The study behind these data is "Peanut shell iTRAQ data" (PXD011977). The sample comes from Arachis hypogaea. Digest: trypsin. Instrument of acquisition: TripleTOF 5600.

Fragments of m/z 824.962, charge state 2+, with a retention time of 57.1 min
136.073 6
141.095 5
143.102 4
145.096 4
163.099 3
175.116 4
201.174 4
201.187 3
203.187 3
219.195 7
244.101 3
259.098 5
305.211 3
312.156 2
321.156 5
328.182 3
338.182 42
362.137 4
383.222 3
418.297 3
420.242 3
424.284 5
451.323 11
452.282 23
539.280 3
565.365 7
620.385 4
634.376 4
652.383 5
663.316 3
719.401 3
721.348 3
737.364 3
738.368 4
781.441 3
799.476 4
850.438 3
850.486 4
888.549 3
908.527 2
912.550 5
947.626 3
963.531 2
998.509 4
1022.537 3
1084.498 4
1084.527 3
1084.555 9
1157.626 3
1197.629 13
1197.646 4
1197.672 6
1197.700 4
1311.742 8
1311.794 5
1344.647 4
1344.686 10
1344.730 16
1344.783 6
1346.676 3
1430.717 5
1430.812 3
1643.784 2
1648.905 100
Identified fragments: immonium Y at 136.07; y1 at 175.12; cleaved tag at 305.21; y2-17 at 321.16; y2 at 338.18; a1 at 424.28; b1 at 452.28; b2 at 565.37; b3-18 at 634.38; y5-17 at 663.32; y6 at 737.36; b4-18 at 781.44; b4 at 799.48; y7 at 850.44; b5 at 912.55; y9 at 1084.56; y10 at 1197.63; b9 at 1311.74; precursor at 1648.91
Best match: (+304.21)-FLSFIGNLDYR, high
Molecular formula: C71[13C]7H117N18[15N]O20; Intensity explained: 57%; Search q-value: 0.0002; Protein: RRM domain-containing protein (Ahy_B05g079566, A0A444ZAA2); Location: 119-129; Organism: Arachis hypogaea; Neutral mass: 1647.909 Da; Order not shown by the fragments: S3-F4, G6-D9